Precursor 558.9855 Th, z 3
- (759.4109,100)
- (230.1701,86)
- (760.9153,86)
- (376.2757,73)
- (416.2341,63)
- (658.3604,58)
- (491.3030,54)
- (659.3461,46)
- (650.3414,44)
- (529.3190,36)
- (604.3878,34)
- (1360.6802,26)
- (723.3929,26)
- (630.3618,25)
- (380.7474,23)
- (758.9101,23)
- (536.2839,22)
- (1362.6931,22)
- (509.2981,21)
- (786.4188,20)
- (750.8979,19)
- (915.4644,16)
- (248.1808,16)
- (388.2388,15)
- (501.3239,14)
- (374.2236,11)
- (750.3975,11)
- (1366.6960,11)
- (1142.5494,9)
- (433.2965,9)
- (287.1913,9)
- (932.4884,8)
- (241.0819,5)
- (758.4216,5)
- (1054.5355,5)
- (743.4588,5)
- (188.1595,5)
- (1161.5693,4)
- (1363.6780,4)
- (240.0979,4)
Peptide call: (tmt)-GEIEQERIDK(tmt) - weak, 60%; else (tmt)-GEIEQERLDK(tmt) - weak, 40%
Measured neutral mass: 1673.935 Da
Peak labels under the best match: y1 (376.2757), y2 (491.3030), y3 (604.3878), y4++ (380.7474), y6++ (509.2981), y8++ (630.3618), b1 (287.1913), b2 (416.2341), b3 (529.3190), b4 (658.3604), b5 (786.4188), b6 (915.4644), b7++ (536.2839), b9++ (650.3414), y4-NH3 (743.4588), b7-NH3 (1054.5355), a2 (388.2388), a3 (501.3239), a5 (758.4216), cleaved tag (230.1701)

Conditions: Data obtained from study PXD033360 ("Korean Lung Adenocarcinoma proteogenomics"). Species of origin: Homo sapiens. Proteins were subjected to digestion with trypsin. Recorded with HCD fragmentation (instrument: Q Exactive).